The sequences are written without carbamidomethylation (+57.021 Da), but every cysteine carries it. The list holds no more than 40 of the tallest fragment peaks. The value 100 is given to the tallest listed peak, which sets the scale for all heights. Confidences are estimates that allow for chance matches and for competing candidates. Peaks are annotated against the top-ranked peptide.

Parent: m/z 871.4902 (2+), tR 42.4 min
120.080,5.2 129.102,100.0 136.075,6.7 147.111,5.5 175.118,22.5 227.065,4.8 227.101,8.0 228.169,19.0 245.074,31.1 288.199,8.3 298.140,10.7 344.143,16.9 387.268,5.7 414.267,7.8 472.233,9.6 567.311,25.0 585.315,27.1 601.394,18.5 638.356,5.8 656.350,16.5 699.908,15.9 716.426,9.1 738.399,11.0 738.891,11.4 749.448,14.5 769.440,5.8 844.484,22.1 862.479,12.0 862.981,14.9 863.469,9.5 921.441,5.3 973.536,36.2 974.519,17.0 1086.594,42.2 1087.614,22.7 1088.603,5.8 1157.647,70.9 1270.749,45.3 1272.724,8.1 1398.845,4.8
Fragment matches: [(175.118, "y1"), (288.199, "y2"), (387.268, "y3"), (601.394, "y5"), (716.426, "y6"), (844.484, "y7"), (973.536, "y8"), (1086.594, "y9"), (1157.647, "y10"), (1270.749, "y11"), (1398.845, "y12"), (699.908, "y12++"), (749.448, "y13++"), (245.074, "b2"), (344.143, "b3"), (472.233, "b4"), (585.315, "b5"), (656.350, "b6"), (769.440, "b7"), (227.065, "b2-H2O"), (567.311, "b5-H2O"), (638.356, "b6-H2O"), (862.479, "prec-H2O++"), (862.981, "prec-NH3++"), (228.169, "int(VK)")]
Proposed peptide: EDVKLALEQDTLVIR 0.99
PTMs: none; Monoisotopic mass: 1740.9622 Da; Cleavages seen: 12 of 14; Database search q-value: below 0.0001; Organism: Arabidopsis thaliana; Precursor neutral mass: 1740.966 Da; Residues the ladder does not order: E1-D2, T11-L12

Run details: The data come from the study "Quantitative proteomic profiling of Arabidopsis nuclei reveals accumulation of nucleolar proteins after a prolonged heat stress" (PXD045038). The sample was prepared from Arabidopsis thaliana. Sample conditions: strain: Col-0; material: seedling nuclei; time: 15-day-old seedlings; medium: MS medium with 1% sucrose; extract: nuclear protein extract. Peptides were produced with trypsin as the protease. Which instrument? Q Exactive Plus.